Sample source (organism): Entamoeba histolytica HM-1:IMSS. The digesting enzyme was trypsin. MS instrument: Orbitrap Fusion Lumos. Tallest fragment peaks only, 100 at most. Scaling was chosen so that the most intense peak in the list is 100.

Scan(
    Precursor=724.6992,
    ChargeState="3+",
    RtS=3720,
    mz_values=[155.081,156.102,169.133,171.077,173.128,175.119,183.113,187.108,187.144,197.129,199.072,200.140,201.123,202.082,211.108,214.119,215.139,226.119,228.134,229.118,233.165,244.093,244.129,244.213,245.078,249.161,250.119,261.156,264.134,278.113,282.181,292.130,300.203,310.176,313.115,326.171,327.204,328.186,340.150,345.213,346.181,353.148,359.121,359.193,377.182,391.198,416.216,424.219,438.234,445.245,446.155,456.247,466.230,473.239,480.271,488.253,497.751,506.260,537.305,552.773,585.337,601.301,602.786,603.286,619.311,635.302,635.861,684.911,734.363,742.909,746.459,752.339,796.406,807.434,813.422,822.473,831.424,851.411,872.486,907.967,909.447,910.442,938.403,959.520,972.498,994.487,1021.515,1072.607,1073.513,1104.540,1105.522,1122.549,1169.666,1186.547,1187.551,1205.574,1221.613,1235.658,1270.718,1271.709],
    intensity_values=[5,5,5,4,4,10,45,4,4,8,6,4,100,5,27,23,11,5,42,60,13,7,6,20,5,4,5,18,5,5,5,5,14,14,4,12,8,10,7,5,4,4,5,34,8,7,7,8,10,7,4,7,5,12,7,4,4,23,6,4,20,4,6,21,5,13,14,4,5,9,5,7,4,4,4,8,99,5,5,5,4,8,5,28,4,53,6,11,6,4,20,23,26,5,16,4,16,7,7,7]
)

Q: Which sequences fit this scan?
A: EVESNEDVTPLHVSVLYNK (confidence 0.99)

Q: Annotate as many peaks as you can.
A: {"a2": 201.123, "b2": 229.118, "b2-H2O": 211.108, "y10": 1169.666, "y10++": 585.337, "y2": 261.156, "y5-NH3++": 310.176, "y11++": 635.861, "y9": 1072.607, "y13++": 742.909, "y7": 822.473, "y3": 424.219, "y8++": 480.271, "y11": 1270.718, "b3-H2O": 340.150, "internal LYN": 391.198, "y2-NH3": 244.129, "y4": 537.305, "internal NED": 359.121, "y16++": 907.967, "y17++": 972.498, "y14++": 807.434, "internal SNED": 446.155}
Apparently also in the isolation window: EVVQYPVEFPDK (2+), giving b3 328.186, y3 359.193, b4 456.247, y4 506.260, b5 619.311, y5 635.302, y7 831.424, y8 994.487, y9 1122.549, y10 1221.613